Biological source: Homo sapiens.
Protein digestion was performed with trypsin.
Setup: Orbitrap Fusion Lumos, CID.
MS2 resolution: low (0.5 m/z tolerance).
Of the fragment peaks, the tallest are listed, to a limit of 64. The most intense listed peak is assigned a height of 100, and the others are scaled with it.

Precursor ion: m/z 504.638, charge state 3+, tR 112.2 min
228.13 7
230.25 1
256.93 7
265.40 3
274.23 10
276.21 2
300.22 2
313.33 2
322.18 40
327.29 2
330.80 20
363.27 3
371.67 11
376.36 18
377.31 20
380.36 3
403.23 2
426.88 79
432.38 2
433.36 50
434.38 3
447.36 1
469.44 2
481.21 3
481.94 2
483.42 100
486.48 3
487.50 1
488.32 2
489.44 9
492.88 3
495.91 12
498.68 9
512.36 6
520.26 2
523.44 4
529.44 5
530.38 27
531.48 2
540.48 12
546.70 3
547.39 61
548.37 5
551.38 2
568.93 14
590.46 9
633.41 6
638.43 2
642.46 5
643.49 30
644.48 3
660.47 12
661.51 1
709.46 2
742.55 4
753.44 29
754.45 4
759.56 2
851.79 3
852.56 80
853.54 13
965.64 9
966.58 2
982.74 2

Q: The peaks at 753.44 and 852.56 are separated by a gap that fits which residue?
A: Measured gap 99.12 versus residue mass 99.07: a match to valine (V).

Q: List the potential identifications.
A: [TMT6plex]-VNFYVINGK[TMT6plex] (99%)

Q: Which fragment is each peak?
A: y3(2+) 274.23 | y4(2+) 330.80 | y1 376.36 | b4(2+) 377.31 | y5(2+) 380.36 | b5(2+) 426.88 | y2 433.36 | y2 M+1 434.38 | b6(2+) 483.42 | parent-18(3+) 498.68 | y3-18 529.44 | y3-17 530.38 | y3-17 M+1 531.48 | b7(2+) 540.48 | y3 547.39 | y3 M+1 548.37 | b8(2+) 568.93 | b3 590.46 | y4-17 643.49 | y4-17 M+1 644.48 | y4 660.47 | y4 M+1 661.51 | y5-17 742.55 | b4 753.44 | b4 M+1 754.45 | y5 759.56 | b5 852.56 | b5 M+1 853.54 | b6 965.64 | b6 M+1 966.58

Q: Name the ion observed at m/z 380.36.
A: What appears at m/z 380.36 is y5(2+), namely the last 5 residues (VINGK), charge 2+.

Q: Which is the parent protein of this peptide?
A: Nuclear factor of activated T-cells, cytoplasmic 2 (NFATC2, Q13469), residues 656 to 664.

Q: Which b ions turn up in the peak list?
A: b3, b4, b5, b6, b7 and b8.

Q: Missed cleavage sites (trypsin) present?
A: The peptide contains none.